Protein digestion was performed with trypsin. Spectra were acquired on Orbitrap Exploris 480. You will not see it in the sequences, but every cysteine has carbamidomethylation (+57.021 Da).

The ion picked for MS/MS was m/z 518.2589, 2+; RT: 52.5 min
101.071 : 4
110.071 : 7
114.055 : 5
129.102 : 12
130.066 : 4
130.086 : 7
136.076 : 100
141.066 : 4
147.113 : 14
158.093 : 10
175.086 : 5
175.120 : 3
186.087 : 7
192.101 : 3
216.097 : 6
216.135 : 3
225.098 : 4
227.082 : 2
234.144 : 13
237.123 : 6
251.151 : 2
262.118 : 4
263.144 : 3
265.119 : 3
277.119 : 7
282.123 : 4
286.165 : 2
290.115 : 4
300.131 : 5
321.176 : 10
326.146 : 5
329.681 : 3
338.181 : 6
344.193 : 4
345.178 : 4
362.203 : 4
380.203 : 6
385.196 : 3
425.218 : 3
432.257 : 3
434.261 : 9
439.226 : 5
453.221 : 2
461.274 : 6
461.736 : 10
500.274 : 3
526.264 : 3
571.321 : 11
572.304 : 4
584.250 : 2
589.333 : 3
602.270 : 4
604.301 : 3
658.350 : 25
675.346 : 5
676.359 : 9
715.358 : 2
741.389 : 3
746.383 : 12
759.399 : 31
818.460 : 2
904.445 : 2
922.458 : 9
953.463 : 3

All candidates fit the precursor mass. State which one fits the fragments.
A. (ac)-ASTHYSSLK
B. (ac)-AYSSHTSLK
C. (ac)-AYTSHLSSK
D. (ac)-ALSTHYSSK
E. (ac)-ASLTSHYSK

The answer is C.

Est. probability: 99%
Matched peaks: 147.113 is y1 +K, 234.144 is y2 +S, 321.176 is y3 +S, 434.261 is y4 +L, 571.321 is y5 +H, 286.165 is y5++, 658.350 is y6 +S, 329.681 is y6++, 759.399 is y7 +T, 380.203 is y7++, 922.458 is y8 +Y, 461.736 is y8++, 114.055 is b1 +(ac)-A, 277.119 is b2 +Y, 129.102 is y1-H2O, 130.086 is y1-NH3, 216.135 is y2-H2O, 741.389 is y7-H2O, 904.445 is y8-H2O, 453.221 is y8-NH3++, 584.250 is b5-H2O, 225.098 is internal SH, 237.123 is internal YT-CO, 251.151 is internal HL, 265.119 is internal YT, 326.146 is internal TSH, 338.181 is internal SHL, 425.218 is internal SHLS, 110.071 is immonium H, 136.076 is immonium Y